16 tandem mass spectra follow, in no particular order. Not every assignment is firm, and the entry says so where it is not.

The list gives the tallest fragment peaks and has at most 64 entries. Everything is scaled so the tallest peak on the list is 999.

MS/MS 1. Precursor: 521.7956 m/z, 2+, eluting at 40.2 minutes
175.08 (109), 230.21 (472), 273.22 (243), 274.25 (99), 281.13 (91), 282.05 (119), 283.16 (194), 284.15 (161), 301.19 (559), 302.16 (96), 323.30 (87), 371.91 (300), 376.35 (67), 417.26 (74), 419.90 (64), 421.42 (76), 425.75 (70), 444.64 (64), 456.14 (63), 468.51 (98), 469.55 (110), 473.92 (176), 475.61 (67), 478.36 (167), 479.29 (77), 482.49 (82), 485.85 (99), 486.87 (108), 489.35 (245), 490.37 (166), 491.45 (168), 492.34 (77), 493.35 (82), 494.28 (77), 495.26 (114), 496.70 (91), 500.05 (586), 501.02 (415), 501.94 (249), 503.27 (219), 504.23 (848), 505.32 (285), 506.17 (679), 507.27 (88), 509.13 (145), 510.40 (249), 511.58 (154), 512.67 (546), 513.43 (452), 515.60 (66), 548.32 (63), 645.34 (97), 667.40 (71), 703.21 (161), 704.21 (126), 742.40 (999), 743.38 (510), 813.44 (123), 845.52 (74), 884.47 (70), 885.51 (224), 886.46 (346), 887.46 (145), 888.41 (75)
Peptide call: (tmt)-APPGGGTTR
Match probability: 95%
Peak labels: [(742.40, "y8"), (301.19, "b1"), (512.67, "precursor-H2O(2+)"), (743.38, "y8+i"), (371.91, "y8(2+)"), (273.22, "a1"), (491.45, "y5"), (495.26, "b3"), (175.08, "y1"), (645.34, "y7"), (323.30, "y7(2+)"), (417.26, "y4-NH3"), (548.32, "y6")]

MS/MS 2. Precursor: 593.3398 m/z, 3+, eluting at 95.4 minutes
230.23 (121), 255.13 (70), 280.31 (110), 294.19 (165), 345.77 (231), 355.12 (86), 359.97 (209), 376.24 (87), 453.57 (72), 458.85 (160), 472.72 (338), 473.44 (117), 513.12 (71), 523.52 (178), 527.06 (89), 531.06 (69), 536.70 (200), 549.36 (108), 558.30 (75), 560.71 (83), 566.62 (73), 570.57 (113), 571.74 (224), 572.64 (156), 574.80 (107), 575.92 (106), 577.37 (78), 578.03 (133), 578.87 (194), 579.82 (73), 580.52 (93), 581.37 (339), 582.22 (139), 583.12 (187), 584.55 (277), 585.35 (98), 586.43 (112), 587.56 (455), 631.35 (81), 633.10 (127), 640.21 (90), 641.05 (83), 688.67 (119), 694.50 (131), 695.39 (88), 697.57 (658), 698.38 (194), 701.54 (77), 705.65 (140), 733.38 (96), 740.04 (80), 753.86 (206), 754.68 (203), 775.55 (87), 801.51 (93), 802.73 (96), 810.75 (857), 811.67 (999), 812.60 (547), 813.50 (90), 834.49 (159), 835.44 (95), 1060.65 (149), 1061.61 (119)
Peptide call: (tmt)-K(tmt)MPETFSNLPR
Match probability: 99%
Peak labels: [(697.57, "b8(2+)"), (472.72, "b4(2+)"), (359.97, "b2(2+)"), (753.86, "b9(2+)"), (523.52, "b5(2+)"), (834.49, "y7"), (1060.65, "y9"), (688.67, "b8-H2O(2+)"), (1061.61, "y9+i"), (586.43, "y5"), (733.38, "y6"), (802.73, "b10(2+)"), (835.44, "y7+i"), (701.54, "b2-NH3"), (255.13, "y2-NH3"), (531.06, "y9(2+)")]

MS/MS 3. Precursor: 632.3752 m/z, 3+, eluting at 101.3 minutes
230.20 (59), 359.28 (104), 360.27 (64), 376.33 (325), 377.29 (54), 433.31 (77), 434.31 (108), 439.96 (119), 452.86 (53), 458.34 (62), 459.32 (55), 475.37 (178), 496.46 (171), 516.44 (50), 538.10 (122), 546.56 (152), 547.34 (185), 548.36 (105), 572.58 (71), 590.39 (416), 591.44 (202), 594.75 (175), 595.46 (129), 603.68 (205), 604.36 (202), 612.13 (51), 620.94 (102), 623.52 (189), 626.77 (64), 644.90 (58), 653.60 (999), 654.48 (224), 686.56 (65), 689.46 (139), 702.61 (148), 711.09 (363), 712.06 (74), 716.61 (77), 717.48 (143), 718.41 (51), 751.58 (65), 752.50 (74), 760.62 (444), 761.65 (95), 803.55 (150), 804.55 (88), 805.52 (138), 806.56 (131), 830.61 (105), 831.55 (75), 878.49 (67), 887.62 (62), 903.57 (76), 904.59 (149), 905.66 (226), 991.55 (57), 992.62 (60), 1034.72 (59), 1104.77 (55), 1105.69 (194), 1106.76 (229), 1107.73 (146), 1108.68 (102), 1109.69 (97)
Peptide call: (tmt)-HNINIGITNVDVK(tmt)
Match probability: 99%
Peak labels: [(653.60, "b10(2+)"), (760.62, "b12(2+)"), (590.39, "y3"), (711.09, "b11(2+)"), (376.33, "y1"), (591.44, "y3+i"), (475.37, "y2"), (594.75, "y9(2+) or b9-H2O(2+)"), (496.46, "b7(2+)"), (803.55, "y5"), (904.59, "y6"), (689.46, "y4"), (538.10, "y8(2+) or b8-H2O(2+)"), (439.96, "b6(2+)"), (359.28, "y1-NH3"), (878.49, "b6"), (751.58, "b12-H2O(2+)"), (458.34, "y2-NH3"), (991.55, "b7"), (377.29, "y1+i"), (452.86, "y6(2+)")]

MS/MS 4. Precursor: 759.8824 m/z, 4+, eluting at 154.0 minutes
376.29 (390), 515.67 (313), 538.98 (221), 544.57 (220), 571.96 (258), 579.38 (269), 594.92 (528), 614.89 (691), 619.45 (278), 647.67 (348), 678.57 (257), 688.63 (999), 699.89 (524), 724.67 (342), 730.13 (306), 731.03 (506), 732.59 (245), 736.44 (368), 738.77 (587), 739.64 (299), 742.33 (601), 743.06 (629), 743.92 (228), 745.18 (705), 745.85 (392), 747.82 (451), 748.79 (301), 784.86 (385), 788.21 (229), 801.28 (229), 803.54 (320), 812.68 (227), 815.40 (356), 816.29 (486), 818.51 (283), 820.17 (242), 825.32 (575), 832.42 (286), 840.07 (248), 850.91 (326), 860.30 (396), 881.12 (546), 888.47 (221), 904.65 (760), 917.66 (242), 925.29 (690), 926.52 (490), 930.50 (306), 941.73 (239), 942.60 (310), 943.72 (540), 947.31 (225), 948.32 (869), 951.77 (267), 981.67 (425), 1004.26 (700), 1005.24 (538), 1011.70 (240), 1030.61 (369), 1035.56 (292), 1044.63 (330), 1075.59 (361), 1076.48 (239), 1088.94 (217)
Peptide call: (tmt)-ASTLDEIADMVLDNMIASGQLDESIR
Match probability: 90%
Peak labels: [(1004.26, "y18(2+) or y9"), (925.29, "b15(2+)"), (881.12, "y16(2+)"), (981.67, "b16(2+)"), (860.30, "y7"), (1030.61, "b8"), (1075.59, "y10"), (818.51, "a6"), (619.45, "y5"), (732.59, "y6"), (917.66, "y8"), (1076.48, "y10+i"), (1088.94, "b19(2+)")]

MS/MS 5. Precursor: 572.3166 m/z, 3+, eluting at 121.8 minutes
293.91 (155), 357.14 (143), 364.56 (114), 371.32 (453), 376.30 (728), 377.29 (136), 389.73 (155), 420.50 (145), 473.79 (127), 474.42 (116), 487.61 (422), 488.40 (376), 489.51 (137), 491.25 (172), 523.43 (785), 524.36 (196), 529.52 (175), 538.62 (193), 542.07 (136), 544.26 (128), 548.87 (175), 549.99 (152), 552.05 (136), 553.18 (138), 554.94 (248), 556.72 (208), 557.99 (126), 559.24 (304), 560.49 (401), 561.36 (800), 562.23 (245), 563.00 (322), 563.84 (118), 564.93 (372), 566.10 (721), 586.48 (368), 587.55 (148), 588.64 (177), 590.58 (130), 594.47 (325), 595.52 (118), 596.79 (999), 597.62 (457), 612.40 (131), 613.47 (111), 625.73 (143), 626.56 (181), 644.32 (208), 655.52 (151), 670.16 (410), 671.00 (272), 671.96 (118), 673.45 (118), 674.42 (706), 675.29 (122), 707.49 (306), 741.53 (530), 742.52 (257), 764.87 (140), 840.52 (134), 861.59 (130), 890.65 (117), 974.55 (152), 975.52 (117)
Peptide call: (tmt)-C(cam)QTGQGIFAFK(tmt)
Match probability: 99%
Peak labels: [(596.79, "b9(2+)"), (561.36, "b8(2+)"), (523.43, "y2"), (376.30, "y1"), (741.53, "y4"), (371.32, "y4(2+)"), (487.61, "b7(2+)"), (670.16, "b10(2+)"), (594.47, "y3"), (742.52, "y4+i"), (524.36, "y2+i"), (548.87, "y8(2+)"), (974.55, "b7"), (377.29, "y1+i"), (861.59, "b6"), (595.52, "y3+i"), (975.52, "b7+i")]

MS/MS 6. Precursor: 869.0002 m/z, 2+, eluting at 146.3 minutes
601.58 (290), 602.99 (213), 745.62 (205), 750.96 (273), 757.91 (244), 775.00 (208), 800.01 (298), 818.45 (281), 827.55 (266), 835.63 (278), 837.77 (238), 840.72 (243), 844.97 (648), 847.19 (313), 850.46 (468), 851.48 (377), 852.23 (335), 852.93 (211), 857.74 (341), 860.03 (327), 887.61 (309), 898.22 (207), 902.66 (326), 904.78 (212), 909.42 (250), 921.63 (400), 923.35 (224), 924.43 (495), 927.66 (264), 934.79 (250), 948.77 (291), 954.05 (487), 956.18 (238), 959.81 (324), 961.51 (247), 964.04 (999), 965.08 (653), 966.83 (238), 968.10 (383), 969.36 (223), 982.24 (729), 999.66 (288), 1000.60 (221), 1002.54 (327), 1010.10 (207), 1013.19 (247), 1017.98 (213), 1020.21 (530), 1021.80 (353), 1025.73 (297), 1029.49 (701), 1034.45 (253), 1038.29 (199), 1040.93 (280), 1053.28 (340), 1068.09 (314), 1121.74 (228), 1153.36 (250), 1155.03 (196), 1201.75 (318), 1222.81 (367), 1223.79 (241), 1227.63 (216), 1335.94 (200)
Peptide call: (tmt)-ATLTQMLNVIFTR
Match probability: 70%
Peak labels: [(1222.81, "y10"), (860.03, "precursor-H2O(2+)"), (1201.75, "b9"), (1223.79, "y10+i"), (1121.74, "y9"), (1335.94, "y11")]

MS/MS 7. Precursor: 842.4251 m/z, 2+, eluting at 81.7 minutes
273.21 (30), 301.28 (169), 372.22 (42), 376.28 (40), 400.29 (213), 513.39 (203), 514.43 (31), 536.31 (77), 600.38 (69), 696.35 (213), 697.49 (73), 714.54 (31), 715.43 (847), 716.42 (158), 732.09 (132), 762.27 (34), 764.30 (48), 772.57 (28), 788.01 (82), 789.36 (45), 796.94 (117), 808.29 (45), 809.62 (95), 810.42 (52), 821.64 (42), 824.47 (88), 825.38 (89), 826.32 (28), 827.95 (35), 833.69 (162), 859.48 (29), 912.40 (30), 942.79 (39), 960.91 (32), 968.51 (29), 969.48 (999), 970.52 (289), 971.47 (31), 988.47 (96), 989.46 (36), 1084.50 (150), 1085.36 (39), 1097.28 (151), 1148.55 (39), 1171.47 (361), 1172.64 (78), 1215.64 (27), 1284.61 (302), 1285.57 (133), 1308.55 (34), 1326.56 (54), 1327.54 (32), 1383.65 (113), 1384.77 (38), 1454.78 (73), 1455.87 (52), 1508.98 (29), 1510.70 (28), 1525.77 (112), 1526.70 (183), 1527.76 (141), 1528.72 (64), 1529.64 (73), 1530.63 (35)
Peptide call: (tmt)-AVLSDGSEC(cam)C(cam)K(tmt)
Match probability: 99%
Peak labels: [(969.48, "y6"), (715.43, "b5"), (1171.47, "y8"), (1284.61, "y9"), (400.29, "b2"), (696.35, "y3"), (513.39, "b3"), (301.28, "b1"), (833.69, "precursor-H2O(2+)"), (716.42, "b5+i"), (1084.50, "y7"), (1285.57, "y9+i"), (1383.65, "y10"), (988.47, "b8"), (825.38, "y4"), (1172.64, "y8+i"), (536.31, "y2"), (600.38, "b4"), (808.29, "y4-NH3"), (372.22, "a2"), (376.28, "y1"), (1148.55, "b9"), (1085.36, "y7+i"), (1384.77, "y10+i"), (989.46, "b8+i"), (1308.55, "b10"), (514.43, "b3+i"), (912.40, "y5"), (273.21, "a1"), (859.48, "b7"), (772.57, "b6"), (826.32, "y4+i")]

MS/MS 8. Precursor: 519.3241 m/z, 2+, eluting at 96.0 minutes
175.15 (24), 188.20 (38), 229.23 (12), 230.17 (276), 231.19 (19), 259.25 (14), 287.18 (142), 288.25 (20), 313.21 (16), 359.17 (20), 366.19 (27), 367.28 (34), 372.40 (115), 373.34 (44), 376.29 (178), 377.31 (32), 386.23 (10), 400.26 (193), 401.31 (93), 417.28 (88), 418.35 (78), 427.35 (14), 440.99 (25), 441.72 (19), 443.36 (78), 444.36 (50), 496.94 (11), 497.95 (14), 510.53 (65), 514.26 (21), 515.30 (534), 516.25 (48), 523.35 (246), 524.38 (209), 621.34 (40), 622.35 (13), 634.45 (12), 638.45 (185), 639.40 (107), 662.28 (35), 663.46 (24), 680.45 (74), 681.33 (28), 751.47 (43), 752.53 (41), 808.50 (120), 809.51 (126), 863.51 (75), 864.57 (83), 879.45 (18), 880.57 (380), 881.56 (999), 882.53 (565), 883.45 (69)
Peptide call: (tmt)-GLNIVHR
Match probability: 85%
Peak labels: [(400.26, "b2"), (638.45, "y5"), (376.29, "y6(2+)"), (287.18, "b1"), (372.40, "a2"), (863.51, "b6"), (751.47, "y6"), (621.34, "y5-NH3"), (175.15, "y1"), (514.26, "b3"), (622.35, "y5-NH3+i")]

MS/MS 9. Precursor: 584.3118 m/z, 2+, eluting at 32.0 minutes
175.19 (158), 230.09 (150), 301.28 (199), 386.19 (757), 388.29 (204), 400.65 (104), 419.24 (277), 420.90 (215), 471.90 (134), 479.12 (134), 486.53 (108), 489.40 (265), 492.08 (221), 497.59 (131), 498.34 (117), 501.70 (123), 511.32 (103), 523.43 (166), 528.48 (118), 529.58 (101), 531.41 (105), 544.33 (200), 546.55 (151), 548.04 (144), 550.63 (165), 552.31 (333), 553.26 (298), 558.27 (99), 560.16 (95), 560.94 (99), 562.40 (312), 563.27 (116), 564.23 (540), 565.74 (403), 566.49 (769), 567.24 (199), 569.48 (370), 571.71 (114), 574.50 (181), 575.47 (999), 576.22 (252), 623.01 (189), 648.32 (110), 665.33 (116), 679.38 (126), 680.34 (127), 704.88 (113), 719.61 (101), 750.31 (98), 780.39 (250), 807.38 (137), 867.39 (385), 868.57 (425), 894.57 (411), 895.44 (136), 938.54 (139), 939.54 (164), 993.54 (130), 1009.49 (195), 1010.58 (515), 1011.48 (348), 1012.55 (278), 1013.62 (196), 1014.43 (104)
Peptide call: (tmt)-ASTSSSGSVR
Match probability: 99%
Peak labels: [(575.47, "precursor-H2O(2+)"), (894.57, "b8"), (867.39, "y9"), (489.40, "b3"), (780.39, "y8"), (388.29, "b2"), (301.28, "b1"), (175.19, "y1"), (807.38, "b7"), (895.44, "b8+i"), (993.54, "b9"), (679.38, "y7"), (558.27, "b4-H2O"), (750.31, "b6")]

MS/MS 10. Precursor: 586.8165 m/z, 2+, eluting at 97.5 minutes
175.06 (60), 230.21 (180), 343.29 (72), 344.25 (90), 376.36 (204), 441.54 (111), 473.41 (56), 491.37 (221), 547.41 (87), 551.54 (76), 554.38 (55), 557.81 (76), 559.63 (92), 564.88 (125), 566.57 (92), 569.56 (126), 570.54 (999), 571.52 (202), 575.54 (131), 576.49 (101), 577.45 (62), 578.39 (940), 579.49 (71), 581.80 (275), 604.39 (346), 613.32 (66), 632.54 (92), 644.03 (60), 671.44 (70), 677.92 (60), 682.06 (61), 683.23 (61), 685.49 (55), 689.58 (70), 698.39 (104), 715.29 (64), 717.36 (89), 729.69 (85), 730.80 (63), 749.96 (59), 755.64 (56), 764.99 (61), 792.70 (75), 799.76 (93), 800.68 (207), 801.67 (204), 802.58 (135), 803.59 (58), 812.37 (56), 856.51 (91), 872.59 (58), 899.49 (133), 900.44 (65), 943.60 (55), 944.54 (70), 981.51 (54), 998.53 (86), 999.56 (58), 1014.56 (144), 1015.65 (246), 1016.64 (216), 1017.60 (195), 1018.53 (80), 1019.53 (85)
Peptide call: (tmt)-SSFFNSVR
Match probability: 98%
Peak labels: [(376.36, "a2 or y6-H2O(2+)"), (899.49, "b6"), (698.39, "b4"), (856.51, "y7"), (344.25, "y3-NH3"), (998.53, "b7"), (343.29, "y3-H2O"), (900.44, "b6+i"), (175.06, "y1"), (999.56, "b7+i"), (812.37, "b5"), (981.51, "b7-NH3")]

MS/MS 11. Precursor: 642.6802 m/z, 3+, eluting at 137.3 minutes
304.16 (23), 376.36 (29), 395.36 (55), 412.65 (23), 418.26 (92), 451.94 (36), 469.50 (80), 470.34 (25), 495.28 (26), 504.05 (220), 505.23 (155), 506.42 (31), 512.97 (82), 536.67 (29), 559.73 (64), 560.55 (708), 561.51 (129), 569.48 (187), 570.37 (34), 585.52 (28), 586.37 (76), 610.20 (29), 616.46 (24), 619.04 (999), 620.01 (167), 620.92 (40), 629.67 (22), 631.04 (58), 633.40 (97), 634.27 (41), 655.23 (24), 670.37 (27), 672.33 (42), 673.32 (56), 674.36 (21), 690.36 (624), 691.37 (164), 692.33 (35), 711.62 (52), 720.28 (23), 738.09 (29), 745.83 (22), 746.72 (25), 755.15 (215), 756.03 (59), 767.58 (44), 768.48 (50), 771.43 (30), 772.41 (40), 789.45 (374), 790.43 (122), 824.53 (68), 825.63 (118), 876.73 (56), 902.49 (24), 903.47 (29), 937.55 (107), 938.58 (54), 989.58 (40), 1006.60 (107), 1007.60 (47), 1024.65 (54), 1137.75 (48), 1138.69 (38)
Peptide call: (tmt)-YNFLGISIVGQSNER
Match probability: 99%
Peak labels: [(619.04, "b9(2+)"), (560.55, "b8-H2O(2+)"), (690.36, "y6"), (789.45, "y7"), (504.05, "b7-H2O(2+)"), (755.15, "b12(2+)"), (569.48, "b8(2+)"), (691.37, "y6+i"), (790.43, "y7+i"), (937.55, "b6"), (1006.60, "b7-H2O"), (633.40, "y5"), (418.26, "y3"), (512.97, "b7(2+)"), (824.53, "b5"), (673.32, "y6-NH3"), (395.36, "y7(2+)"), (938.58, "b6+i"), (1024.65, "b7"), (1137.75, "b8"), (672.33, "y6-H2O"), (634.27, "y5+i"), (772.41, "y7-NH3"), (989.58, "y9"), (1138.69, "b8+i"), (451.94, "y8(2+)"), (771.43, "y7-H2O"), (495.28, "y9(2+)"), (902.49, "y8"), (304.16, "y2"), (674.36, "y6-NH3+i")]

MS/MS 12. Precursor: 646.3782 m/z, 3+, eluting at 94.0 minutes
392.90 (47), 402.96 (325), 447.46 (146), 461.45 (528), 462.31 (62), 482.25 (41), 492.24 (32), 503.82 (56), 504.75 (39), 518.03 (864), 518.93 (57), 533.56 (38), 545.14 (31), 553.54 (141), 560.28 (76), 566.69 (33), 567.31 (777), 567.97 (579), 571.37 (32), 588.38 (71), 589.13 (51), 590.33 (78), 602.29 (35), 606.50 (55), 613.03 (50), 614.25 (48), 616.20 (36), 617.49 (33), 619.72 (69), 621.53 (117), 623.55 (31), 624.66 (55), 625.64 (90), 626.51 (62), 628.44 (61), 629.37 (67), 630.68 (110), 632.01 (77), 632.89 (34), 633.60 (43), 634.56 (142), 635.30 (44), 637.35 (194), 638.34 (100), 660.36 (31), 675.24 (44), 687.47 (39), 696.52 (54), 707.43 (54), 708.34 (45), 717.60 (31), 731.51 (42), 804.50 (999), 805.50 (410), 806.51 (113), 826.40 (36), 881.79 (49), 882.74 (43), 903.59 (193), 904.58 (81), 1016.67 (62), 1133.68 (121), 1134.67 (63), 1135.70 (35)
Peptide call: (tmt)-TTTGPPHLVPPQPLPR
Match probability: 99%
Peak labels: [(804.50, "y7"), (518.03, "b8(2+)"), (567.31, "b9(2+)"), (461.45, "b7(2+)"), (805.50, "y7+i"), (402.96, "y7(2+)"), (903.59, "y8"), (1133.68, "b9"), (625.64, "y11(2+)"), (904.58, "y8+i"), (590.33, "b4"), (1134.67, "b9+i"), (707.43, "y6"), (482.25, "y4"), (687.47, "b5")]

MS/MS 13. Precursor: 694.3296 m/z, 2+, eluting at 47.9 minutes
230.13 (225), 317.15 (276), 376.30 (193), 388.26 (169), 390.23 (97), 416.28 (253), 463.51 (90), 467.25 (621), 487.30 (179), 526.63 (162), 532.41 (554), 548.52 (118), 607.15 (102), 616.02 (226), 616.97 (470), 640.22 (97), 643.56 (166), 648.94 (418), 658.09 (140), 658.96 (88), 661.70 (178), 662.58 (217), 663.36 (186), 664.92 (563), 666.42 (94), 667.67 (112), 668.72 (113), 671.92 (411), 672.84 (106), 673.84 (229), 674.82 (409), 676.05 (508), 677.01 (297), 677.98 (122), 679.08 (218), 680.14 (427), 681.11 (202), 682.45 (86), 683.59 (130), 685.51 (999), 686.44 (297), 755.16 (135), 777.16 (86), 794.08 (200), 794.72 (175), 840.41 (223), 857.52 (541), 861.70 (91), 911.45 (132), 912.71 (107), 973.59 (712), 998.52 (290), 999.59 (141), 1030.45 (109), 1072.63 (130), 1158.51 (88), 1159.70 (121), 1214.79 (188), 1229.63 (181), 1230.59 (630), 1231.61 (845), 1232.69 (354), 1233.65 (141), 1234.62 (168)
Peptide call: (tmt)-C(cam)SAC(cam)GC(cam)SK(tmt)
Match probability: 90%
Peak labels: [(685.51, "precursor-H2O(2+)"), (680.14, "y4"), (998.52, "y7"), (840.41, "y5"), (681.11, "y4+i"), (376.30, "y1"), (999.59, "y7+i"), (911.45, "y6"), (548.52, "b3"), (390.23, "b1"), (463.51, "y2")]

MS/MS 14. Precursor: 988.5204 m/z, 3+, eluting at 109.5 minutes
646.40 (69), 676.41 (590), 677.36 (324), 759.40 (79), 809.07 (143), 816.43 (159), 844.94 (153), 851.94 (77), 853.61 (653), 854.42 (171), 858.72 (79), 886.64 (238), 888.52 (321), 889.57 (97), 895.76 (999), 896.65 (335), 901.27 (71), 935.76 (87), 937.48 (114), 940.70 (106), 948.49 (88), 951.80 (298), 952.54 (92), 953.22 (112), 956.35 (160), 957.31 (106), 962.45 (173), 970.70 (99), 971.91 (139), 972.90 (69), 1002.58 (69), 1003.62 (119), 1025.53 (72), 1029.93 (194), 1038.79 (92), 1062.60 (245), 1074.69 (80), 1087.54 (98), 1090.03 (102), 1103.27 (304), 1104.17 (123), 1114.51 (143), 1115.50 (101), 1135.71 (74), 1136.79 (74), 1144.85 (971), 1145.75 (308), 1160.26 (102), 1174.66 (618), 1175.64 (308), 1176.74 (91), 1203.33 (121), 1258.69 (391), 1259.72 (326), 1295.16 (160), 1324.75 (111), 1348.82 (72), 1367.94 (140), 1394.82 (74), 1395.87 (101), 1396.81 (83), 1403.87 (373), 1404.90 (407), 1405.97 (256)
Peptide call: (tmt)-SNQSLGWGDSSK(tmt)PVSSPDWNK(tmt)
Match probability: 99%
Peak labels: [(895.76, "y12(2+)"), (1144.85, "b18(2+)"), (853.61, "b12(2+)"), (1174.66, "b9"), (676.41, "y3"), (1258.69, "y9"), (1259.72, "y9+i"), (677.36, "y3+i"), (888.52, "y5"), (1175.64, "b9+i"), (1103.27, "y16(2+)"), (951.80, "b14(2+)"), (1062.60, "y7"), (886.64, "y12-H2O(2+)"), (816.43, "b6"), (1203.33, "y18(2+)"), (953.22, "y13(2+)"), (889.57, "y5+i"), (1038.79, "b16(2+)"), (1074.69, "y15(2+)"), (759.40, "b5"), (851.94, "y11(2+)"), (1135.71, "b18-H2O(2+)"), (1348.82, "b11"), (1002.58, "b7"), (646.40, "b4")]

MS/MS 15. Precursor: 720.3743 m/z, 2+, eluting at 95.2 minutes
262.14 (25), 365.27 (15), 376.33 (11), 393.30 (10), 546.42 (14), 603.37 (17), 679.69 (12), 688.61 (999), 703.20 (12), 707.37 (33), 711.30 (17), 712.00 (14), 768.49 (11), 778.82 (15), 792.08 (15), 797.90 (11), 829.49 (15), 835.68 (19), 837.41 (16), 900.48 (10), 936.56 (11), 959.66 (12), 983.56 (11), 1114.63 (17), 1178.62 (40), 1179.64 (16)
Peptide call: (tmt)-YM(ox)APEVLESR
Match probability: 90%
Peak labels: [(1178.62, "b8"), (262.14, "y2"), (1179.64, "b8+i"), (837.41, "b5")]

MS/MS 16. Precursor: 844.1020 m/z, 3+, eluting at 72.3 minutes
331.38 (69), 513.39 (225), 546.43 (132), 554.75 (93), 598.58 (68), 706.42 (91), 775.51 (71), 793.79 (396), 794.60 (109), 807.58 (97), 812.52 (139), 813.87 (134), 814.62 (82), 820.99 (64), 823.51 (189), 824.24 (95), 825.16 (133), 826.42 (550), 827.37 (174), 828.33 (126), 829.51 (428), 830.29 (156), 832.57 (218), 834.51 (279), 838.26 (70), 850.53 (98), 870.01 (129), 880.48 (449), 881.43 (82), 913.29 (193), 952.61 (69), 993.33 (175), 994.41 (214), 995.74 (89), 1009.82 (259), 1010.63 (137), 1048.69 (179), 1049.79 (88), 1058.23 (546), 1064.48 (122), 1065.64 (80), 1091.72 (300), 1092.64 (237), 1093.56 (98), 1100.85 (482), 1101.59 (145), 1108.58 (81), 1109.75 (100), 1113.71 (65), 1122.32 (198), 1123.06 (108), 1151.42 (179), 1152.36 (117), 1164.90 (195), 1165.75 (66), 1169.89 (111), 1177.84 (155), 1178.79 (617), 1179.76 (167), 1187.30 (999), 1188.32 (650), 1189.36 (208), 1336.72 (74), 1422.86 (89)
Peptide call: (tmt)-TSQC(cam)SSPSLSASPGSPTRPQIR
Match probability: 99%
Peak labels: [(1178.79, "b21(2+)"), (826.42, "y16(2+)"), (1058.23, "b19(2+)"), (1100.85, "y21(2+)"), (880.48, "b6"), (1091.72, "y10-NH3 or y21-H2O(2+)"), (1009.82, "b18(2+)"), (513.39, "y4"), (832.57, "b15(2+)"), (1122.32, "b20(2+)"), (913.29, "y18(2+)"), (823.51, "b15-H2O(2+)"), (993.33, "y19(2+)"), (546.43, "b3"), (1064.48, "b8"), (1169.89, "b21-H2O(2+)"), (850.53, "y7-NH3"), (706.42, "b4"), (1422.86, "b12"), (881.43, "b6+i"), (1108.58, "y10"), (1065.64, "b8+i"), (1336.72, "y13-NH3"), (775.51, "b5-H2O"), (838.26, "precursor-H2O(3+)"), (331.38, "b1"), (598.58, "y11(2+)")]

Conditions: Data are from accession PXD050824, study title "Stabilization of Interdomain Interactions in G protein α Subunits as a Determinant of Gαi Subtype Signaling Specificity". Derived from Homo sapiens. Digestion enzyme: trypsin. Which instrument and fragmentation? Orbitrap Fusion and CID. Low-resolution MS/MS; allow 0.5 m/z on fragment masses.